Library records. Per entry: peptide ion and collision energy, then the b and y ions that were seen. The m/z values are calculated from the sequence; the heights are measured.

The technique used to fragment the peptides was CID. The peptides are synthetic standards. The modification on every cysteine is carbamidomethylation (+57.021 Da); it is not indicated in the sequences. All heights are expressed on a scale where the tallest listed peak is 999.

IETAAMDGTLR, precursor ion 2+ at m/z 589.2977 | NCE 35
175.119 10 y1+
243.134 313 b2+
281.153 2 y5++
288.203 44 y2+
344.182 96 b3+
382.192 11 y7++
389.251 42 y3+
415.219 79 b4+
417.711 3 y8++
446.272 183 y4+
468.234 346 y9++
486.256 210 b5+
532.756 23 y10++
561.299 343 y5+
617.296 138 b6+
692.340 471 y6+
732.323 114 b7+
763.377 463 y7+
789.345 21 b8+
834.414 192 y8+
890.392 23 b9+
935.461 999 y9+
1003.477 24 b10+
1064.504 29 y10+

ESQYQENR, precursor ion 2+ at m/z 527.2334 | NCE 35
175.119 80 y1+
217.082 31 b2+
289.162 346 y2+
345.140 33 b3+
355.167 29 y5++
418.204 999 y3+
419.196 400 y6++
508.204 52 b4+
546.263 759 y4+
636.262 57 b5+
709.326 656 y5+
765.305 34 b6+
837.385 54 y6+
879.348 46 b7+
924.417 5 y7+

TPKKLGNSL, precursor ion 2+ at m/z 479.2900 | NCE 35
199.108 99 b2+
219.134 81 y2+
228.152 1 b4++
313.205 1 b6++
316.192 17 y6++
327.203 53 b3+
333.177 6 y3+
370.227 77 b7++
380.240 999 y7++
390.198 13 y4+
413.743 253 b8++
428.766 840 y8++
455.298 26 b4+
503.282 76 y5+
568.382 54 b5+
625.403 23 b6+
631.377 213 y6+
739.446 47 b7+
759.472 320 y7+
826.478 24 b8+
856.525 12 y8+

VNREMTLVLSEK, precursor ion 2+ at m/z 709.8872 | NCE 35
214.119 6 b2+
276.155 88 y2+
363.187 363 y3+
366.179 10 b6++
370.220 55 b3+
395.239 18 y7++
422.721 51 b7++
472.255 50 b8++
476.271 375 y4+
499.262 54 b4+
525.281 90 y9++
572.313 51 b10++
575.340 217 y5+
603.332 104 y10++
630.303 96 b5+
636.834 54 b11++
660.353 117 y11++
688.424 218 y6+
731.350 76 b6+
789.472 97 y7+
844.435 442 b7+
920.512 74 y8+
943.503 999 b8+
1049.555 137 y9+
1056.587 857 b9+
1143.619 333 b10+
1205.656 9 y10+
1272.662 579 b11+
1319.699 1 y11+